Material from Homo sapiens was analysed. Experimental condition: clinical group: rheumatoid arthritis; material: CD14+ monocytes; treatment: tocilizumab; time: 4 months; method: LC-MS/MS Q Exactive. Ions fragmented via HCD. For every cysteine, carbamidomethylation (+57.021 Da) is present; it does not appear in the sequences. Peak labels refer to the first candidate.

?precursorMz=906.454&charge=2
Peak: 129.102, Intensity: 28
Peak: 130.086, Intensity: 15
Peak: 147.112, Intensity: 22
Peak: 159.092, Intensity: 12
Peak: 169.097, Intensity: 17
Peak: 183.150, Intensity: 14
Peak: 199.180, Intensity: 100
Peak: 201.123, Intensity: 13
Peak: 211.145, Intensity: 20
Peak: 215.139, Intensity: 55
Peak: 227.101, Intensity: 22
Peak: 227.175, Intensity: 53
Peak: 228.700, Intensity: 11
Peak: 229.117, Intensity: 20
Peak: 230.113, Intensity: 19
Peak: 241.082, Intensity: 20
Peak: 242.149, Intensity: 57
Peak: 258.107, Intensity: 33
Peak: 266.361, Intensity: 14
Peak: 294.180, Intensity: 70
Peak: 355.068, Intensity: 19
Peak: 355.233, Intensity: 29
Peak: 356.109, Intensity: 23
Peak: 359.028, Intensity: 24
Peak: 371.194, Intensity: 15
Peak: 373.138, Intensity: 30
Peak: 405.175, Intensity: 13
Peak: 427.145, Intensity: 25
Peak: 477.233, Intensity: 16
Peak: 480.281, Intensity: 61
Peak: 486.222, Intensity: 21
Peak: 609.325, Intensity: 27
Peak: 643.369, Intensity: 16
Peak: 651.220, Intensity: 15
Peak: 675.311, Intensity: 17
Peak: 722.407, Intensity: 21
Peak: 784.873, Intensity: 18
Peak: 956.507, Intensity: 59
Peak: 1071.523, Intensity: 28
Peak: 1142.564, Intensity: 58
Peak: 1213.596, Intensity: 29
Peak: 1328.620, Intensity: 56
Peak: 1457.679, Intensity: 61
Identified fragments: 147.112 [y1 +K], 294.180 [y2 +F], 480.281 [y4 +SV], 609.325 [y5 +E], 722.407 [y6 +L], 956.507 [y8 +SF], 1071.523 [y9 +D], 1142.564 [y10 +A], 1213.596 [y11 +A], 1328.620 [y12 +D], 1457.679 [y13 +E], 227.175 [b2 +IL], 355.233 [b3 +Q], 129.102 [y1-18], 130.086 [y1-17], 199.180 [a2], 230.113 [int. QE-28], 242.149 [int. LQ], 258.107 [int. QE], 371.194 [int. LQE], 477.233 [int. SFLE], 486.222 [int. LQED]
Rank 1: ILQEDAADSFLESVFK
ID confidence: confident
Mods: none | Theoretical neutral mass: 1810.8989 Da | Matched intensity: 68% | Cleavages seen: 12 of 15 | Taxon: Homo sapiens | Stretches of unproven order: S9-F10, S13-V14